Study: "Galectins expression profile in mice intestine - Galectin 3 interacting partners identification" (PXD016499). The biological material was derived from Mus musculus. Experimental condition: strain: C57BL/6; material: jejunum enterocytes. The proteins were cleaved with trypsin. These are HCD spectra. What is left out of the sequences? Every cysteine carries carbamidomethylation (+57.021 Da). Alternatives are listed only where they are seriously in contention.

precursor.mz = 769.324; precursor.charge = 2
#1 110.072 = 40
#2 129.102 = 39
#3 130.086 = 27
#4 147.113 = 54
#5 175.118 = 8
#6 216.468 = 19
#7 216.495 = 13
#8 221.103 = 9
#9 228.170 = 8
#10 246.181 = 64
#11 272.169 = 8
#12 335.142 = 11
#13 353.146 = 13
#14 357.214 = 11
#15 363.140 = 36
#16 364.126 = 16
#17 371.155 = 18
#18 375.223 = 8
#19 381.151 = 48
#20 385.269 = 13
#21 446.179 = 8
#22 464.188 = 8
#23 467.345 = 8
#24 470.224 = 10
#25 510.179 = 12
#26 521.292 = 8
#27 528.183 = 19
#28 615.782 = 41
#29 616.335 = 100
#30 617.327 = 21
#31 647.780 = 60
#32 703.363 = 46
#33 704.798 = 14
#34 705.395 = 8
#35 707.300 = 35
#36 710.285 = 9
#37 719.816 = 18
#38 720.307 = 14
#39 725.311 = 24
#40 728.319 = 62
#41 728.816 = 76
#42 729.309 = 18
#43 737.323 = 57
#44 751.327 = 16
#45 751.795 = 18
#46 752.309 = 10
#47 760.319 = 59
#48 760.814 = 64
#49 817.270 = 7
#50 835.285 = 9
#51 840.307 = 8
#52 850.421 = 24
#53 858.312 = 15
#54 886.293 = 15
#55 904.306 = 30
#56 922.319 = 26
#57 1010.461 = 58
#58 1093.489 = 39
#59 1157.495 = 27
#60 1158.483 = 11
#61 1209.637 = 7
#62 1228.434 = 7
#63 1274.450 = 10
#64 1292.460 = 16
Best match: ENHM(+15.99)CFSPGSEVK - 99%
Mods: oxidation on M4 | Backbone bonds with an ion: 10 of 12 | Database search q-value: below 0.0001 | Taxon: Mus musculus | Precursor neutral mass: 1536.633 Da | Order not fixed by the main ion series: P8-S10
Peak assignments:
y_6 616.34
p-NH3++ 760.81
y_2 246.18
y_11++ 647.78
p-H2O++ 760.32
y_9 1010.46
p-CH4SO++ 737.32
y_1 147.11
b_3 381.15
y_7 703.36
y_11-CH4SO++ 615.78
Imm-H 110.07
y_1-H2O 129.10
y_10-CH4SO 1093.49
b_3-H2O 363.14
b_7-H2O 904.31
y_1-NH3 130.09
y_10 1157.50
b_7 922.32
y_8 850.42
b_4 528.18
int(PGSE) 371.16
b_11 1292.46
b_3-NH3 364.13
y_12++ 704.80
y_3-H2O 357.21
int(PGSEV) 470.22
b_11-H2O 1274.45
b_6 835.29
b_4-CH4SO 464.19
y_2-H2O 228.17
y_3 375.22
b_6-H2O 817.27